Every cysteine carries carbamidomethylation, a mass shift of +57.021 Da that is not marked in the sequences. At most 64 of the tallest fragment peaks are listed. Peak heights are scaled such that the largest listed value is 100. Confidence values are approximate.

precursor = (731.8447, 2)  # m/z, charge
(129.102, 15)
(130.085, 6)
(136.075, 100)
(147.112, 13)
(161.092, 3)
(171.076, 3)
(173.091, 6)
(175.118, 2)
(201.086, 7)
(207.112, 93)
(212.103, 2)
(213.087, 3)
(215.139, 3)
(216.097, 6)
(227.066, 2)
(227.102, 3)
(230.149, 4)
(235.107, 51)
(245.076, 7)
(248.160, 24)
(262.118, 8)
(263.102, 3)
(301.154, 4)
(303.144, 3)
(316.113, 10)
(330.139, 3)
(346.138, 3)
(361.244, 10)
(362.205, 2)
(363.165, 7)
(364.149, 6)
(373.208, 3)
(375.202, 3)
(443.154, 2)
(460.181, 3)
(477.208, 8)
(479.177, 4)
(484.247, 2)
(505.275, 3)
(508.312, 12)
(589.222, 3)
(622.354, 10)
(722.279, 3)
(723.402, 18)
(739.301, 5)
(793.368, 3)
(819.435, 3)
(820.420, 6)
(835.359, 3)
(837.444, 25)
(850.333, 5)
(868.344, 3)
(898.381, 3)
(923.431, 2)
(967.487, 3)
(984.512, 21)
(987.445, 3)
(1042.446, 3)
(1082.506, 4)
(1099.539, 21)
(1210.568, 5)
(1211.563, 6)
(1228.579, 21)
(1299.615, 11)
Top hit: YAEDFNTNFITK
Posterior probability: 99%
Mods: none
Monoisotopic mass: 1461.6776 Da
Mass error: -1.9 ppm
From protein: adenosine deaminase (Fjoh_3493, A5FE69)
Position in protein: 215-226
Taxon: Flavobacterium johnsoniae
Fragment annotation: 129.102 (y1-H2O); 130.085 (y1-NH3); 136.075 (imm. Y); 147.112 (y1); 173.091 (int. AE-CO); 201.086 (int. AE); 207.112 (a2); 215.139 (int. IT); 216.097 (int. NT); 227.066 (int. ED-H2O); 230.149 (y2-H2O); 235.107 (b2); 245.076 (int. ED); 248.160 (y2); 262.118 (int. FN); 263.102 (int. DF); 316.113 (int. AED); 330.139 (int. NTN); 346.138 (b3-H2O); 361.244 (y3); 362.205 (y6 2+); 363.165 (int. FNT); 364.149 (b3); 375.202 (int. NFI); 477.208 (int. FNTN); 479.177 (b4); 484.247 (y8-NH3 2+); 508.312 (y4); 622.354 (y5); 722.279 (b6-H2O); 723.402 (y6); 819.435 (y7-H2O); 820.420 (y7-NH3); 837.444 (y7); 967.487 (y8-NH3); 984.512 (y8); 1082.506 (y9-NH3); 1099.539 (y9); 1210.568 (y10-H2O); 1211.563 (y10-NH3); 1228.579 (y10); 1299.615 (y11)

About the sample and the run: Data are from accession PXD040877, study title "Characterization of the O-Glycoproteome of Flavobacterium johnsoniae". The specimen is from Flavobacterium johnsoniae UW101. Digest: trypsin. Note that the instrument was Orbitrap Fusion Lumos.